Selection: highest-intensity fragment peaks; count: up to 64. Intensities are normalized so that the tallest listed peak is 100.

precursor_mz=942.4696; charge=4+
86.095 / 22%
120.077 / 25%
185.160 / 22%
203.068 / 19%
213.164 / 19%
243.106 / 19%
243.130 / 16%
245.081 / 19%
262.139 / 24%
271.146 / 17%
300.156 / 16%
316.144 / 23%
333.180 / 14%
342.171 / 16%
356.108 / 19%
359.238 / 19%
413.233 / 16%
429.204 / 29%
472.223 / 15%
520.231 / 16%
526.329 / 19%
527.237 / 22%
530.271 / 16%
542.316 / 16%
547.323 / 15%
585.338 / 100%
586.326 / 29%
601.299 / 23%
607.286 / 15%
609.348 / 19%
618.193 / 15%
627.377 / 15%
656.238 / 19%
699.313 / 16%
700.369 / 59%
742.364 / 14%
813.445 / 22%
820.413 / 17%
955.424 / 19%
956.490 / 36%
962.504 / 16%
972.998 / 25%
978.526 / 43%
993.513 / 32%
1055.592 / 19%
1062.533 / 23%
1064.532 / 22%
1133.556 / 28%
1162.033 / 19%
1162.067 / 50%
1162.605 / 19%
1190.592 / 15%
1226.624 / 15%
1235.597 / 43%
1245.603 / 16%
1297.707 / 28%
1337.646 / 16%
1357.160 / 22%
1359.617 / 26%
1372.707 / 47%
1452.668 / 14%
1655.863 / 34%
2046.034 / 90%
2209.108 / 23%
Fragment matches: 262.14 [y2 +DK] | 333.18 [y3 +A] | 547.32 [y5 +TI] | 1372.71 [y11] | 1655.86 [y14 +PAD] | 973.00 [y17²⁺ +GMT] | 2046.03 [y18 +T] | 1133.56 [y20²⁺ +GY] | 1162.07 [y21²⁺ +G] | 1235.60 [y22²⁺ +F] | 213.16 [b2 +VL] | 526.33 [b5 +IEA] | 627.38 [b6 +T] | 956.49 [b9 +SNQ] | 1055.59 [b10 +V] | 1297.71 [b12 +NQ] | 2209.11 [b21] | 316.14 [y3-NH3] | 300.16 [internal IAD] | 86.10 [imm. L/I]
Suggested sequence: VLIEATSNQVNQFGGYTGMTPADFREFVFTIADK
Probability correct: 0.90
Other possibilities: none found
PTMs: none
Chemical formula: C170H256N42O53S
Calculated mass: 3765.8349 Da
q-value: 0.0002
Source protein: D-tagatose-1,6-bisphosphate aldolase subunit GatZ (gatZ, P0C8J8)
Species: Escherichia coli
Observed mass: 3765.849 Da

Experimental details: The origin of the sample is Escherichia coli. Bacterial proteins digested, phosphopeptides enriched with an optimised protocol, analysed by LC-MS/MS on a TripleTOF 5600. Sample details: extract: phosphopeptide enrichment. enzyme=trypsin. Instrument used: TripleTOF 5600.